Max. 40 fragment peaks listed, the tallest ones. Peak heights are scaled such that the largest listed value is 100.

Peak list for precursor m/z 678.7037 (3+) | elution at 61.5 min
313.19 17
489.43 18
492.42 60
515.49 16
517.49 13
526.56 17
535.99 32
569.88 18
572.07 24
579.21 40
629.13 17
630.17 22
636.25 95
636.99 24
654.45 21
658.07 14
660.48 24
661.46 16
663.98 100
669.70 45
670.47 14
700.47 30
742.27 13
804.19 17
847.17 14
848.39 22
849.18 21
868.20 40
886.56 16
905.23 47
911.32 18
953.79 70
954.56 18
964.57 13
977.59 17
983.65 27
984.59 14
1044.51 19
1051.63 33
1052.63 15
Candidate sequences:
- (+57.02)-APIGRPSPMSPWGKPTLGK, probability 80%
Observed mass: 2033.089 Da
Peak identities: 515.49 y5 | 700.47 y7 | 886.56 y8 | 983.65 y9 | 492.42 y9^2+ | 535.99 y10^2+ | 742.27 y14^2+ | 848.39 y16^2+ | 905.23 y17^2+ | 953.79 y18^2+ | 636.25 y18^3+ | 964.57 b9 | 1051.63 b10 | 526.56 b10^2+ | 517.49 b10-H2O^2+ | 630.17 b18^3+ or y18-H2O^3+ | 984.59 y9 M+1 | 1052.63 b10 M+1

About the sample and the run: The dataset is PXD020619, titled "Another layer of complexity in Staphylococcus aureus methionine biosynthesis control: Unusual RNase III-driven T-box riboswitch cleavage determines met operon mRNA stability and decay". The biological source of the sample is Staphylococcus aureus subsp. aureus str. Newman. Digestion enzyme: trypsin. Fragmentation: CID. Fragment m/z values are accurate only to about 0.5.